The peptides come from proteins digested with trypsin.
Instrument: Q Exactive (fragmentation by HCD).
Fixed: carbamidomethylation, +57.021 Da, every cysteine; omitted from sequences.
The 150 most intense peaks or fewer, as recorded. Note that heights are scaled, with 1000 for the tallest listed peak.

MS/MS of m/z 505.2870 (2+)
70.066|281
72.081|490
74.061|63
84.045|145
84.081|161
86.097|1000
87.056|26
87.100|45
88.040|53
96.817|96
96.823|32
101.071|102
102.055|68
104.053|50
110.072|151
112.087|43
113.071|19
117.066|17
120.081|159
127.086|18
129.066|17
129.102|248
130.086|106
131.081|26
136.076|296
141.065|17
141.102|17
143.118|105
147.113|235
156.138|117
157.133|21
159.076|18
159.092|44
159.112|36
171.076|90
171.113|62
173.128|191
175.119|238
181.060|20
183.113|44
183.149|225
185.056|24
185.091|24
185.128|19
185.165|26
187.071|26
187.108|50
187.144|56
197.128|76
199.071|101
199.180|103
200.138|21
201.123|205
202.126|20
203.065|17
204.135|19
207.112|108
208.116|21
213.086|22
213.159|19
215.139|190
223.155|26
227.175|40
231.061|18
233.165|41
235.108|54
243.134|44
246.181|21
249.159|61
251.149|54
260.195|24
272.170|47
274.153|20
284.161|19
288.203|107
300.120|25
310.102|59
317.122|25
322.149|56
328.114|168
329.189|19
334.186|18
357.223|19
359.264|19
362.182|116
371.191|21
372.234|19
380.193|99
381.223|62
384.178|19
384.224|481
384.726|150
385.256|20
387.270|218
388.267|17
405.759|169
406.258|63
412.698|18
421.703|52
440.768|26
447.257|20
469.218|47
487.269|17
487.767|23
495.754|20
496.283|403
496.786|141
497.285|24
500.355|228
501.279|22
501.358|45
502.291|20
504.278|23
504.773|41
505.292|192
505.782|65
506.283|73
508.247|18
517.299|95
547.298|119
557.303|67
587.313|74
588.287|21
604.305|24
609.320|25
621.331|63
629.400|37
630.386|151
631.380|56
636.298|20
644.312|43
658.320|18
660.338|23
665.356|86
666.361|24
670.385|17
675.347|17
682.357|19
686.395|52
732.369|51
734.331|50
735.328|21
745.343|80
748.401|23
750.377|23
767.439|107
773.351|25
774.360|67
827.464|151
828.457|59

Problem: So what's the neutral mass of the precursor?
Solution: 1008.559 Da, found by subtracting 1.00728 from the m/z and multiplying the difference by 2.

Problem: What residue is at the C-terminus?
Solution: It is lysine (K).

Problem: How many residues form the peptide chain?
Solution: 8 residues.

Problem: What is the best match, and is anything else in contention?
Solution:
* EIHLEQLK [99%]

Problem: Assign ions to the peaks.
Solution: y1 +K at 147.11, y2 +L at 260.20, y4 +EQ at 517.30, y5 +L at 630.39, y6 +H at 767.44, y6(2+) at 384.22, y7(2+) +I at 440.77, b2 +EI at 243.13, b3 +H at 380.19, b6 +LEQ at 750.38, y1-H2O at 129.10, y1-NH3 at 130.09, b3-H2O at 362.18, b5-H2O at 604.31, b6-H2O at 732.37, a1 at 102.06, a2 at 215.14, parent-H2O(2+) at 496.28, int. LEQ at 371.19, immonium E-H2O at 84.05, immonium K-NH3 at 84.08, immonium L/I at 86.10, immonium Q at 101.07, immonium H at 110.07, immonium L/I iso1 at 87.10, y6(2+) iso1 at 384.73, parent-H2O(2+) iso1 at 496.79, parent-H2O(2+) iso2 at 497.29

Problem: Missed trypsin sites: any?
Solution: Missed sites: 0.